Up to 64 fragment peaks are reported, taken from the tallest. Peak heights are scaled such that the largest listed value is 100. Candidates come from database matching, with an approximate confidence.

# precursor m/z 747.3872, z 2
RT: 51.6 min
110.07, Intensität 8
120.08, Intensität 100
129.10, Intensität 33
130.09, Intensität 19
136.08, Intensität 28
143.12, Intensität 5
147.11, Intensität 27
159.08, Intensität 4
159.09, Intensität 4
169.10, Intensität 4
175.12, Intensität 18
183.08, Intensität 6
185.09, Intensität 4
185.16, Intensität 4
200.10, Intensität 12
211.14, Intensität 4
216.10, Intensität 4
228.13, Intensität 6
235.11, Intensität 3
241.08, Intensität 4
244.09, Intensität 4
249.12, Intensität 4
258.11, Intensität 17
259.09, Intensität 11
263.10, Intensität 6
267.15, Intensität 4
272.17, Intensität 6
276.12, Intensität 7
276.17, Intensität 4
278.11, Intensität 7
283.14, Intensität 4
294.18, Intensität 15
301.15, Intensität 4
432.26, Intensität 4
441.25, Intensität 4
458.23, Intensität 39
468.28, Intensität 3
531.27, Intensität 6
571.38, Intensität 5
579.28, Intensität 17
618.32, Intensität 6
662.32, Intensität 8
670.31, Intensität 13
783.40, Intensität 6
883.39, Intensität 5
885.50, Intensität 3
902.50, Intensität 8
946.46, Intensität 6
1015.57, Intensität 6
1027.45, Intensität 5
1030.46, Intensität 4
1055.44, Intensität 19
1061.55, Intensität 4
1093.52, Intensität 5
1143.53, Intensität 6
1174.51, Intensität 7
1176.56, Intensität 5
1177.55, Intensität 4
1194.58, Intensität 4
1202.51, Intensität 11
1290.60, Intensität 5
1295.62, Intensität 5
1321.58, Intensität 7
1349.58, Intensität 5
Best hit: YNSMLDAQPLLTK
Estimated confidence: 90%
Molecular formula: C66H108N16O21S | Precursor mass error: +0.2 ppm | Bonds covered: 4 of 12 | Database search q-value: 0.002 | Protein match: Mpv17-like protein 2 (PTTT1_LOCUS23503, A0A8J9X502) | Position in protein: 8-20 | Precursor neutral mass: 1492.760 Da | Residues the ladder does not order: Y1-N2, S3-L5, D6-Q8, P9-T12
Identified fragments: 129.10 (y1-H2O), 136.08 (imm(Y)), 147.11 (y1), 130.09 (y1-NH3), 278.11 (b2), 571.38 (y5), 885.50 (y8)
Likely interfering peptide: GDFDATRYEFFK (2+), giving 294.18 (y2), 441.25 (y3), 1055.44 (b9), 1061.55 (y8), 1176.56 (y9), 1202.51 (b10), 1349.58 (b11)

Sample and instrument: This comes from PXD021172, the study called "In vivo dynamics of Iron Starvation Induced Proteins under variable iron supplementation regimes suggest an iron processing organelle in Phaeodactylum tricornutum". The sample derives from Phaeodactylum tricornutum. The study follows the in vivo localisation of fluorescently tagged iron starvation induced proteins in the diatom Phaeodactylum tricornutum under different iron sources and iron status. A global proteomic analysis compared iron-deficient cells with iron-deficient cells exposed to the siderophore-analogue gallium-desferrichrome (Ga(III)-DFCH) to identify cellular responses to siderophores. The sample: material: cells. The protein sample was treated with trypsin for digestion. Measurements were performed with Q Exactive Plus as the instrument.